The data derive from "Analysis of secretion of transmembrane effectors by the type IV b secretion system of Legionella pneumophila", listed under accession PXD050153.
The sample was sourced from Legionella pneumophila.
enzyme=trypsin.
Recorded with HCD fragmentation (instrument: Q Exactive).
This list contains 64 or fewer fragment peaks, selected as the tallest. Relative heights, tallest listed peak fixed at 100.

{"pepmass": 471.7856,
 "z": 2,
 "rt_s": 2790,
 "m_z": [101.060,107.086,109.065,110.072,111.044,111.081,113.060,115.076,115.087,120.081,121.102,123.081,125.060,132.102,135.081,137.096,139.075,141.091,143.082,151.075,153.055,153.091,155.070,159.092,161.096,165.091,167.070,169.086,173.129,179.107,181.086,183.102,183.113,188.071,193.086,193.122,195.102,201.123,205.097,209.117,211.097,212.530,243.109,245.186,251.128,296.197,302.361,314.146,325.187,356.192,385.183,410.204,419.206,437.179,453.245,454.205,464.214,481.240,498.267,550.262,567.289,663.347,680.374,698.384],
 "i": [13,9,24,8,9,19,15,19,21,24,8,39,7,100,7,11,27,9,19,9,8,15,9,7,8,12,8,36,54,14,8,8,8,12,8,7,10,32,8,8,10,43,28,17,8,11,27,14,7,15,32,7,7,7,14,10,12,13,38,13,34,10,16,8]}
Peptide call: AANQIISIL, probability 98%
Modifications: none
Calculated monoisotopic mass: 941.5546 Da
Mass error: +2.2 ppm
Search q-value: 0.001
Order not shown by the fragments: N3-Q4, I6-S7
Peaks accounted for:
a2: 115.087
y1: 132.102
b2: 143.082
y2: 245.186
internal ANQ: 314.146
internal NQI: 356.192
b4: 385.183
b5-17: 481.240
b5: 498.267
b7-18: 680.374
b7: 698.384